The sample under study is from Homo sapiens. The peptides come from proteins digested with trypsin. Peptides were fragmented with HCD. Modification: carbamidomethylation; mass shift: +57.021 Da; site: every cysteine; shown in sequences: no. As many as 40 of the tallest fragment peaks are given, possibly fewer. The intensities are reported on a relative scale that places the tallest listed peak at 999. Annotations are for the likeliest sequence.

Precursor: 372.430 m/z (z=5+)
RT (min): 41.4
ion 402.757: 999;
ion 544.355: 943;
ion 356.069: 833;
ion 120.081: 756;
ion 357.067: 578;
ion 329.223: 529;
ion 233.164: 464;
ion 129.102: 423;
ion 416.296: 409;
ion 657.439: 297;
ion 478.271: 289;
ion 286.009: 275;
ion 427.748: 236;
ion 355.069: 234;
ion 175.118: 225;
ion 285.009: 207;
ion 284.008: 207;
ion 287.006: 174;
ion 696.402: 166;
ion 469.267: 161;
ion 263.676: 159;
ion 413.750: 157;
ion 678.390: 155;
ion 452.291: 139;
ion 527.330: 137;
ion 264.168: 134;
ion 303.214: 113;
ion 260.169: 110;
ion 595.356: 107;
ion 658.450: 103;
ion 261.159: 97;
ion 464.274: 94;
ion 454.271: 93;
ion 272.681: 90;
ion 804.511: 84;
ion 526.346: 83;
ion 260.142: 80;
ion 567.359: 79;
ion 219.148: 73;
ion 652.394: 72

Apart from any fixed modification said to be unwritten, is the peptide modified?
Negative.

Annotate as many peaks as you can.
175.118 y1 | 303.214 y2 | 416.296 y3 | 544.355 y4 | 272.681 y4 2+ | 657.439 y5 | 329.223 y5 2+ | 804.511 y6 | 402.757 y6 2+ | 452.291 y7 2+ | 260.142 b2 | 427.748 b7 2+ | 478.271 b8 2+ | 526.346 y4-H2O | 527.330 y4-NH3 | 264.168 y4-NH3 2+ | 469.267 b8-H2O 2+ | 233.164 int. FL-CO | 261.159 int. FL | 120.081 immonium F

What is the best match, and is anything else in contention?
MKIERPVTVFLQLKR, probability 90%

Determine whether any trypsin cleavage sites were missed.
Count: 2. Location: after K2 and K14.

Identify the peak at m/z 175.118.
m/z 175.118 is identified as y1, representing the last residue (R), charge 1+.

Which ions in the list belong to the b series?
b2, b7 and b8.